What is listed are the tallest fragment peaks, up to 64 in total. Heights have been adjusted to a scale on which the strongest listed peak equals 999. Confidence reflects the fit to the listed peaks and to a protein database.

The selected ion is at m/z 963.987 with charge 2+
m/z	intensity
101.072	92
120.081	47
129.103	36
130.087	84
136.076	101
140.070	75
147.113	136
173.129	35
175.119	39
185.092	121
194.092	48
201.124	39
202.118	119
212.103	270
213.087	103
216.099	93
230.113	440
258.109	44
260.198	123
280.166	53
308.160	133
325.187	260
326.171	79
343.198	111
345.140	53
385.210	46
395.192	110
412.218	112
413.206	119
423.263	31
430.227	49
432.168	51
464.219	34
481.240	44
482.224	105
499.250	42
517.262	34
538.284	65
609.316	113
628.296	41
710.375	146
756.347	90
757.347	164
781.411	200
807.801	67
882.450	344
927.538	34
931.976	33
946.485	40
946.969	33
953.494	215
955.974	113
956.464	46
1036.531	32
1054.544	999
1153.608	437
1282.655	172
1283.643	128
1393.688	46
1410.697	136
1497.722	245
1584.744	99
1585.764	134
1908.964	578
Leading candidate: QTLSSQEVTATATAS[Formyl]YLK
Probability: 0.90
Modifications: formylation on S15
Calculated mass: 1925.9582 Da
Intensity explained: 75%
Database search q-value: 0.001
Protein's organism: Trypanosoma brucei
Residues whose order the peaks leave open: Q1-T2
Fragment annotation:
101.072 → a1
129.103 → y1-H2O
130.087 → y1-NH3
136.076 → Y immonium
147.113 → y1
173.129 → int LS-CO
201.124 → int LS
202.118 → a2
212.103 → b2-H2O
213.087 → b2-NH3
216.099 → int SQ
230.113 → b2
258.109 → int QE
260.198 → y2
325.187 → b3-H2O
326.171 → b3-NH3
343.198 → b3
345.140 → int SQE
412.218 → b4-H2O
413.206 → b4-NH3
423.263 → y3
430.227 → b4
499.250 → b5-H2O
517.262 → b5
538.284 → y4
609.316 → y5
628.296 → b6-NH3
710.375 → y6
756.347 → b7-H2O
757.347 → b7-NH3
781.411 → y7
882.450 → y8
953.494 → y9
956.464 → b9-H2O
1036.531 → y10-H2O
1054.544 → y10
1153.608 → y11
1282.655 → y12
1393.688 → y13-NH3
1410.697 → y13
1497.722 → y14
1584.744 → y15

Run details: The sample was obtained from Trypanosoma brucei. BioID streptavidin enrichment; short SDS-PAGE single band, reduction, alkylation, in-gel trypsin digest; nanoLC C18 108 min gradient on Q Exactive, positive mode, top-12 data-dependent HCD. Recorded for this sample: material: cells; time: bloodstream form. Digestion protease: trypsin. What were the spectra measured on? Q Exactive. Processing: isotope clusters collapsed and converted to charge 1; other peaks left as measured.